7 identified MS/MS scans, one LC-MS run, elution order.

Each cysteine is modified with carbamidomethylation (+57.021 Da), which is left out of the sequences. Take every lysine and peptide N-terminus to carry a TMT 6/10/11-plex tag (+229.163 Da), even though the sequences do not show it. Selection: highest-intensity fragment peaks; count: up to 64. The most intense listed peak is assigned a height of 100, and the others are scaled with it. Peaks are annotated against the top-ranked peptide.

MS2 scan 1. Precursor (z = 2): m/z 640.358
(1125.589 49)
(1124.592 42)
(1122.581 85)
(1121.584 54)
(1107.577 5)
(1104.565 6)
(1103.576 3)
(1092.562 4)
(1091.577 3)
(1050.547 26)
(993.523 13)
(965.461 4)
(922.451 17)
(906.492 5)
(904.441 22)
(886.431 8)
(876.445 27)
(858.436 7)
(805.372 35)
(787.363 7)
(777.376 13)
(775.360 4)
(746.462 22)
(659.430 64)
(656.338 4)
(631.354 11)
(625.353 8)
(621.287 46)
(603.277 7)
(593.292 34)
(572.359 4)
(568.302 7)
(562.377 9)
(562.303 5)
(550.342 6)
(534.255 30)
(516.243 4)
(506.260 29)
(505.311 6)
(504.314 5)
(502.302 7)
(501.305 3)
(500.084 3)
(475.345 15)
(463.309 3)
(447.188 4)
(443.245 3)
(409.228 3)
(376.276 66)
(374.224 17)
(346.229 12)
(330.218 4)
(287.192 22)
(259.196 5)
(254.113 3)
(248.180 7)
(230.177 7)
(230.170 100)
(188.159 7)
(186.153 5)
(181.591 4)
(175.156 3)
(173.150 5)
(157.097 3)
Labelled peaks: tag ion at 230.170; y1 at 376.276; y4 at 659.430; b4 at 621.287; b6 at 805.372; a4 at 593.292; b3 at 534.255; a3 at 506.260; a7 at 876.445; y5 at 746.462; b1 at 287.192; b7 at 904.441; b2 at 374.224; y2 at 475.345; y7 at 993.523; a6 at 777.376; a2 at 346.229; p-18(2+) at 631.354; y3 at 562.377; b7-18 at 886.431; b4-18 at 603.277; b6-18 at 787.363; y6 at 906.492; a1 at 259.196; y4(2+) at 330.218; b3-18 at 516.243
Candidates:
1. GSCSPSVK, probability 99%

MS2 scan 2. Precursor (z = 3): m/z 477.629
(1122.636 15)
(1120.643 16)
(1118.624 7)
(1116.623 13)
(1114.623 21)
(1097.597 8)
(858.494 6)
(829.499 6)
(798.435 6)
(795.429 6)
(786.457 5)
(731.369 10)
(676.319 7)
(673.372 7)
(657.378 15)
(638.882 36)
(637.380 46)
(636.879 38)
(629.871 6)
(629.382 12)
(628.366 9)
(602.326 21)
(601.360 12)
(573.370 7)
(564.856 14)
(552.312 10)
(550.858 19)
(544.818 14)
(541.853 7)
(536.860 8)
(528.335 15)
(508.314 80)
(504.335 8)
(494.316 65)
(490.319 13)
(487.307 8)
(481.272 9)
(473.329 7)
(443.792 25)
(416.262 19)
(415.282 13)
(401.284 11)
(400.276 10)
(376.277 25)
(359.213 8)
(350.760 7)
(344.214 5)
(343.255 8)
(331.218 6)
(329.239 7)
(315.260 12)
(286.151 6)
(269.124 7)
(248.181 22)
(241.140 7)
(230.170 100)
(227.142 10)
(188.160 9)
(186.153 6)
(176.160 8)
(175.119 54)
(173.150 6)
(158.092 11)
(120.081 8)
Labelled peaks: tag ion at 230.170; b5(2+) at 508.314; y1 at 175.119; b4(2+) at 443.792; y5 at 602.326; y3 at 416.262; y7(2+) at 544.818; b6(2+) at 564.856; b3(2+) at 415.282; a1 at 315.260; y1-17 at 158.092; y6 at 731.369; b1 at 343.255; b2(2+) at 350.760; internal KEGE at 673.372; y2-17 at 286.151
Candidates:
1. IKEGELQR, probability 99%

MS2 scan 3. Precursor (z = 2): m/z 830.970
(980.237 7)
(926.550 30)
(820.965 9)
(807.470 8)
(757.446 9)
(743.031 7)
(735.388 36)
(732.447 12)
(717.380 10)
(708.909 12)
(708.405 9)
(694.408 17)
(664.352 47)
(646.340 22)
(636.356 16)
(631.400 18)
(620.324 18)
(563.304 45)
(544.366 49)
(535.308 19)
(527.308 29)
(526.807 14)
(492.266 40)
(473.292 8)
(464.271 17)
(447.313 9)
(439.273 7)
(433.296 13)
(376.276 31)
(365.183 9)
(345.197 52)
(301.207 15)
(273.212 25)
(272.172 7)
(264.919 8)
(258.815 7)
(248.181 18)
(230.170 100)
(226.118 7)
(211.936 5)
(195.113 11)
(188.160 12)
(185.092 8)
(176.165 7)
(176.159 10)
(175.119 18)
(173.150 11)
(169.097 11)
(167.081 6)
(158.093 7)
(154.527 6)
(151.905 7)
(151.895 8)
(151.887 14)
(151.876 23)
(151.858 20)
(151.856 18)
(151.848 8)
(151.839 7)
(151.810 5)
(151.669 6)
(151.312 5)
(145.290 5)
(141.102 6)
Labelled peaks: tag ion at 230.170; b1 at 345.197; y3 at 544.366; b4 at 664.352; b3 at 563.304; b2 at 492.266; b5 at 735.388; y1 at 376.276; y7 at 926.550; b4-18 at 646.340; a3 at 535.308; y4 at 631.400; a2 at 464.271; a4 at 636.356; y5 at 732.447; internal AP at 169.097; internal PP at 195.113; b5-18 at 717.380; y2 at 447.313; internal SP at 185.092; internal SP-18 at 167.081; internal AP-28 at 141.102
Candidates:
1. DFATAPPTSPAK, probability 99%

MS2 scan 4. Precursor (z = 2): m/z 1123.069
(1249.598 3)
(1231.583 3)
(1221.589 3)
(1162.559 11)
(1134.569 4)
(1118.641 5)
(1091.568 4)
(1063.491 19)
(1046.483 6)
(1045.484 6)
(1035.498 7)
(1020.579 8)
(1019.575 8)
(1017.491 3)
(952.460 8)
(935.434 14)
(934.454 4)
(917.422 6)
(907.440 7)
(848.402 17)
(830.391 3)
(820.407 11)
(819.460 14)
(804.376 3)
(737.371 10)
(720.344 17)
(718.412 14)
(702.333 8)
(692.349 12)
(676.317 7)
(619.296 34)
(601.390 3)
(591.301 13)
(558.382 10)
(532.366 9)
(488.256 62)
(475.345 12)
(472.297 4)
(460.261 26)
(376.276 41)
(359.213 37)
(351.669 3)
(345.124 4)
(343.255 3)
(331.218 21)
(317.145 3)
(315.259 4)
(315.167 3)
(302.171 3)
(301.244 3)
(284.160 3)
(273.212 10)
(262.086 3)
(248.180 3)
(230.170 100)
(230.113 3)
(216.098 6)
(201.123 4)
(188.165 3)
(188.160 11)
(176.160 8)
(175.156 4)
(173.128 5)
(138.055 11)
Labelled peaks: tag ion at 230.170; b2 at 488.256; y1 at 376.276; b1 at 359.213; b3 at 619.296; a2 at 460.261; a1 at 331.218; b7 at 1063.491; b4 at 720.344; b5 at 848.402; b6 at 935.434; y5-64 at 819.460; y4-64 at 718.412; a3 at 591.301; a4 at 692.349; y2 at 475.345; a5 at 820.407; b8 at 1162.559; y3-64 at 558.382; y7-64+i at 1020.579; b4-18 at 702.333; y7-64 at 1019.575; a7 at 1035.498; a6 at 907.440; b7-18+i at 1046.483; internal QS at 216.098; b7-18 at 1045.484; b6-18 at 917.422; internal SI-28 at 173.128; y8-64 at 1118.641; a8 at 1134.569; internal SI at 201.123; internal TC at 262.086; b9-18 at 1231.583; internal TQS at 317.145; b9 at 1249.598; internal SQV at 315.167; internal TQ at 230.113; internal SIT at 302.171; b5-18 at 830.391; internal SIT-18 at 284.160
Candidates:
1. EEMTQSQVSITCM[Oxidation]VK, probability 99%

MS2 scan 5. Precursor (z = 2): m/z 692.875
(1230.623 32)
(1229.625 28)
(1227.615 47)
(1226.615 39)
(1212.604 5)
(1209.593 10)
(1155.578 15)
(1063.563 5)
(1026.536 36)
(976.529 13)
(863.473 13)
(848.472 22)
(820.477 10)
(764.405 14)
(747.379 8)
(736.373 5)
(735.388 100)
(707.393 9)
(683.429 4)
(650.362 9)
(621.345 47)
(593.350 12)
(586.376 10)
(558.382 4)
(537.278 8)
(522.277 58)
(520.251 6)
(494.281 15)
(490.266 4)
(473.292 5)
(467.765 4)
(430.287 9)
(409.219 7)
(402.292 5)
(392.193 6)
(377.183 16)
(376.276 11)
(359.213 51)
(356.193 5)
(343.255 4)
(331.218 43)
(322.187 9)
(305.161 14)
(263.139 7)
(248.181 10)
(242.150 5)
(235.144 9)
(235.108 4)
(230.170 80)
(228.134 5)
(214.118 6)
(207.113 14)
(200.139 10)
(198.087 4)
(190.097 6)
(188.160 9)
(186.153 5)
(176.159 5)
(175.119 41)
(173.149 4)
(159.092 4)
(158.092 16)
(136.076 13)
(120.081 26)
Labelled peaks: b4 at 735.388; tag ion at 230.170; b2 at 522.277; b1 at 359.213; b3 at 621.345; a1 at 331.218; y1 at 175.119; y8 at 1026.536; immonium F at 120.081; b5 at 848.472; y1-17 at 158.092; internal YVN at 377.183; a2 at 494.281; internal SF-28 at 207.113; y2-17 at 305.161; y6 at 764.405; y7 at 863.473; b6 at 976.529; immonium Y at 136.076; a3 at 593.350; a5 at 820.477; internal NI-28 at 200.139; y2 at 322.187; y5 at 650.362; a4 at 707.393; internal YV-28 at 235.144; y4 at 537.278; y6-17 at 747.379; internal YV at 263.139; y3 at 409.219; internal VN at 214.118; y3-17 at 392.193; y4-17 at 520.251; internal NI at 228.134; internal IQ at 242.150; internal NIQ at 356.193; b7 at 1063.563; internal YVNI at 490.266; internal SF at 235.108
Candidates:
1. EYVNIQSFR, probability 99%

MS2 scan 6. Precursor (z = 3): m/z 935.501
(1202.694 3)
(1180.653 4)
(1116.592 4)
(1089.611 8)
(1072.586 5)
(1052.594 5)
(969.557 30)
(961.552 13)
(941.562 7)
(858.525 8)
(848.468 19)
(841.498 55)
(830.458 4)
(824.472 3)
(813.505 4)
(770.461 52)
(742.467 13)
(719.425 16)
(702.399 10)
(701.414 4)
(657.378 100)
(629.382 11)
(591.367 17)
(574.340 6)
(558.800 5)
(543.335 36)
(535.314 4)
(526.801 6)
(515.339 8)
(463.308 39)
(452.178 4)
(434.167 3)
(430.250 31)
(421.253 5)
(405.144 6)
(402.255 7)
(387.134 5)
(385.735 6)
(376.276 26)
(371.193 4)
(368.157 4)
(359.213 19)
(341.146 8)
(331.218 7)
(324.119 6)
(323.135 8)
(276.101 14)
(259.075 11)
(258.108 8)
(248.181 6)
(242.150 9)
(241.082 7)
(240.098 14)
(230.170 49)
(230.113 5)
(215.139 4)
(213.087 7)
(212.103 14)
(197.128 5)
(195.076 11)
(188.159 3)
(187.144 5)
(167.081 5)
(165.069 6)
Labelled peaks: b4 at 657.378; b6 at 841.498; b5 at 770.461; tag ion at 230.170; y2 at 463.308; b3 at 543.335; b2 at 430.250; b7 at 969.557; y1 at 376.276; b1 at 359.213; y5 at 848.468; y3 at 591.367; y4 at 719.425; internal QE-18 at 240.098; internal QT-18 at 212.103; internal QM[Oxidation] at 276.101; a5 at 742.467; y6 at 961.552; a4 at 629.382; y4-17 at 702.399; internal LQ at 242.150; internal QE at 258.108; y7 at 1089.611; a3 at 515.339; a2 at 402.255; a1 at 331.218; a7 at 941.562; internal M[Oxidation]QE at 405.144; y3-17 at 574.340; internal M[Oxidation]QE-18 at 387.134; internal TL-18 at 197.128; b8-64 at 1052.594; internal TL-28 at 187.144; y7-17 at 1072.586; internal QT at 230.113; b8 at 1116.592; internal QLE at 371.193; a6 at 813.505; b9-64 at 1180.653; y5-18 at 830.458; y4-18 at 701.414; internal TL at 215.139; y8 at 1202.694; b6-17 at 824.472
Candidates:
1. EALNLAQM[Oxidation]QEQTLQLEQQSK, probability 99%

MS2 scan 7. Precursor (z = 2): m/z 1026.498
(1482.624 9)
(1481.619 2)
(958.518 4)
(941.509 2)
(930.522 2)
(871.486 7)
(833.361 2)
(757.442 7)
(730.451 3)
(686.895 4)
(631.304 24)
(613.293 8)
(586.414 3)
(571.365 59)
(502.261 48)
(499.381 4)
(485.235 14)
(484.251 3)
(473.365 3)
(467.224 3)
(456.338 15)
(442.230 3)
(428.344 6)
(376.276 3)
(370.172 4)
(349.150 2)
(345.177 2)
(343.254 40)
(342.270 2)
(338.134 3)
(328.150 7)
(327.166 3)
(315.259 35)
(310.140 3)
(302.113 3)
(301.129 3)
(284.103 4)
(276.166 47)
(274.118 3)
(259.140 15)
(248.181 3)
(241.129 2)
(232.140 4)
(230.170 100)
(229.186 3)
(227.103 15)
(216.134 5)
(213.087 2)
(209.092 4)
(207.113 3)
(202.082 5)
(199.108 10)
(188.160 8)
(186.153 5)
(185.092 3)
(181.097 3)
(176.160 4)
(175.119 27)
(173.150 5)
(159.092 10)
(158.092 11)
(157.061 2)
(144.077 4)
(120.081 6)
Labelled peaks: tag ion at 230.170; b3 at 571.365; y4 at 502.261; y2 at 276.166; b1 at 343.254; a1 at 315.259; y1 at 175.119; y5 at 631.304; y2-17 at 259.140; internal EP at 227.103; b2 at 456.338; y4-17 at 485.235; y1-17 at 158.092; internal EP-28 at 199.108; immonium W at 159.092; y5-18 at 613.293; b5 at 871.486; b4 at 757.442; internal PET at 328.150; immonium F at 120.081; a2 at 428.344; internal NS at 202.082; internal EP-18 at 209.092; b6 at 958.518; internal DW at 302.113; y4-18 at 484.251; internal PET-18 at 310.140; internal DW-28 at 274.118; internal WN at 301.129; y12 at 1481.619; y7 at 833.361; a6 at 930.522; internal NSF at 349.150
Candidates:
1. LLDWNSFNSDEPETR, probability 99%

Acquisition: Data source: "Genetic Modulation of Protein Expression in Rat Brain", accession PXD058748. organism=Rattus norvegicus. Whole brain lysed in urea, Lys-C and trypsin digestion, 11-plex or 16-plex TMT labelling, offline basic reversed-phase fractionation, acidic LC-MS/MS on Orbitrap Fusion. The sample: material: whole brain. Protein cleavage by trypsin. Fragmentation: HCD; instrument: Orbitrap Fusion.